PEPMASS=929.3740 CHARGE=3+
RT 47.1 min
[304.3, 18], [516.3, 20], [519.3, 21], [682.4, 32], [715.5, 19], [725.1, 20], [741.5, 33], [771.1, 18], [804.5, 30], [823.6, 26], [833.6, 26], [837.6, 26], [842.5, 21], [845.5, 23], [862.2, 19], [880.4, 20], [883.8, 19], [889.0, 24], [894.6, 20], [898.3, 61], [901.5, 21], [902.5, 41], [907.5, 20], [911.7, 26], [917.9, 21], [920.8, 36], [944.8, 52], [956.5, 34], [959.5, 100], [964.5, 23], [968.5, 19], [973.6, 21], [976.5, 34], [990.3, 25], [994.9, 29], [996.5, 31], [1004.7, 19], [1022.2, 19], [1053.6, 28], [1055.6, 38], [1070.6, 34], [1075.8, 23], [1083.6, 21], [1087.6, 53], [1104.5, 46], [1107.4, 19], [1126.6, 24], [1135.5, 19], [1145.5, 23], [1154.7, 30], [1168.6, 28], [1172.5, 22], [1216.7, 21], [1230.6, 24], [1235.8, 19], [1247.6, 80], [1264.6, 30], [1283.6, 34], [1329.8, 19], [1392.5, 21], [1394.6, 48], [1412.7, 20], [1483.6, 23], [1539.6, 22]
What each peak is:
519.3: y5
682.4: y6 +Y
845.5: y7 +Y
902.5: y8 +G
959.5: y9 +G
1087.6: y10 +Q
1247.6: y11 +C[Carbamidomethyl]
1394.6: y12 +F
1107.4: y19^2
804.5: b6
976.5: b8 +GD
1104.5: b9 +Q
1264.6: b10 +C[Carbamidomethyl]
1392.5: b11 +Q
1539.6: b12 +F
1230.6: y11-NH3
Peptide matches:
#1 C[Carbamidomethyl]LYHTEGDQC[Carbamidomethyl]QFC[Carbamidomethyl]QGGYYGDATR: very strong, 99%
Mods: carbamidomethylation on C1, carbamidomethylation on C10 and carbamidomethylation on C13; Chemical formula: C116H164N34O41S3; Precursor error: +1.7 ppm; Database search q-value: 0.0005; From protein: Laminin subunit beta-2 (LAMB2, A0A6J0TR89); Measured neutral mass: 2785.100 Da; Residues the ladder does not order: C1-H4, T5-E6, G7-D8, G19-R23

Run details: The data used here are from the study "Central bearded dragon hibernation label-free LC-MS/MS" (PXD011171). The sample was taken from Pogona vitticeps. Peptides were generated by digestion with trypsin. Run on Orbitrap Fusion Lumos. Fragments were measured at unit resolution, so match them within 0.5 m/z.